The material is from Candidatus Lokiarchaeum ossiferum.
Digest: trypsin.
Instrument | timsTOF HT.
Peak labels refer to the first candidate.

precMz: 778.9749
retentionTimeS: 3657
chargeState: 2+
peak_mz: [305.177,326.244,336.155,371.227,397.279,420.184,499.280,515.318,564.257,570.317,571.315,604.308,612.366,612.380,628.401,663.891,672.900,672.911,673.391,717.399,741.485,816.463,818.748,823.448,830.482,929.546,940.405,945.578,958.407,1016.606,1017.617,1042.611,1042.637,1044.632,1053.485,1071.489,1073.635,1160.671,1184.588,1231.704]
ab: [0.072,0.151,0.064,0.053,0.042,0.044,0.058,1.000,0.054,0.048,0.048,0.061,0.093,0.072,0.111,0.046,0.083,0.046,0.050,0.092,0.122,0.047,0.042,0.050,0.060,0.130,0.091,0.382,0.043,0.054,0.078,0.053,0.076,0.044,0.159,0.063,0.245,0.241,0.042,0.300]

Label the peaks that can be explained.
y3 305.177; b3 326.244; b4 397.279; y5 515.318; b7 612.366; y6 628.401; y14-H2O^2 663.891; y14^2 672.900; y7 741.485; b9 816.463; b10 929.546; y9 945.578; y10 1016.606; b11 1042.637; y11 1073.635; y12 1160.671; y13 1231.704

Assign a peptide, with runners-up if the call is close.
VLIASGAGFLIPITGK
Reliability: 99%
Other candidates: none found

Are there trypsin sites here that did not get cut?
No, none.

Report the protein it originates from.
formate--tetrahydrofolate ligase (NEF87_001147, A0ABY6HPN8), residues 513 to 528.

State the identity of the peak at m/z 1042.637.
It is b11 at m/z 1042.637: the first 11 residues (VLIASGAGFLI), charge 1+.